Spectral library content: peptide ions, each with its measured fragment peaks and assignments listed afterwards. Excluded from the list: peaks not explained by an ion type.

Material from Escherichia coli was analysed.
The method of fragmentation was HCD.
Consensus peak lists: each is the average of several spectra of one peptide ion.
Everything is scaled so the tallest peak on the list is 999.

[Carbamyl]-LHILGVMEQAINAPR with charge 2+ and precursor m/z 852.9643
129.103 125 a1
175.120 76 y1
223.156 130 int. HI-CO
251.151 260 int. HI
266.162 52 a2
272.173 65 y2
294.157 999 b2
364.236 166 int. HIL
379.247 64 a3
407.242 478 b3
520.328 133 b4
577.349 117 b5
769.434 90 y7
774.922 89 y14(2+)
898.478 114 y8
1029.518 294 y9
1128.586 125 y10
1185.608 777 y11
1298.694 734 y12
1411.779 294 y13
Confidence: confident